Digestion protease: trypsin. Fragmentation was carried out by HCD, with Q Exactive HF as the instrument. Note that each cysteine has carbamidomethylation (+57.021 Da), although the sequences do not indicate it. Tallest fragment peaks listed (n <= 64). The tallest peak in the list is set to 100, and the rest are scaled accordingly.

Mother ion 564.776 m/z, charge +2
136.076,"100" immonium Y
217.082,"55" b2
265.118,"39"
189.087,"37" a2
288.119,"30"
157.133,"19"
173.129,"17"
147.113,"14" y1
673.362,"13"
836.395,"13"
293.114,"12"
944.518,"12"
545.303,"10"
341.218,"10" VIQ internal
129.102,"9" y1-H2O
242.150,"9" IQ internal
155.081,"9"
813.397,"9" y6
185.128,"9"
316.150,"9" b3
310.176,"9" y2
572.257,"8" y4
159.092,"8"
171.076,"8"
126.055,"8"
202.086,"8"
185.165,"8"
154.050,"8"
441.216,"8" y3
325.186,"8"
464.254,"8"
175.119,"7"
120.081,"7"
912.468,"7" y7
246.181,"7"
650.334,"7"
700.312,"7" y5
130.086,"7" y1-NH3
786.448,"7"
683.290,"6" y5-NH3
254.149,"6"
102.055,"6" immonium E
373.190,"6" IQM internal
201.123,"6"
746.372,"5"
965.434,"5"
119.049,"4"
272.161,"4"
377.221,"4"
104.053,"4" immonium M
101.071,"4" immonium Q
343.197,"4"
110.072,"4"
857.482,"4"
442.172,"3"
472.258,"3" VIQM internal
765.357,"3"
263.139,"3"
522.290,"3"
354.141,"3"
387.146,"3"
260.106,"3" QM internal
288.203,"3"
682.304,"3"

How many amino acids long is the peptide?
Peptide length = 9 residues.

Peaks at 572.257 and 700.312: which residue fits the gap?
Taking the difference yields 128.055, in agreement with glutamine (Q), residue mass 128.059.

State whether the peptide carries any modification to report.
Negative.

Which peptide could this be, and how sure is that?
  SEVIQMMYK - 0.99
Probably mixed in: ALSAIQGLAER, charge 2, m/z 564.82; its peaks: 175.119 [y1]; 185.128 [b2]; 272.161 [b3]; 343.197 [b4]; 545.303 [y5]; 673.362 [y6]; 786.448 [y7]; 857.482 [y8]; 944.518 [y9]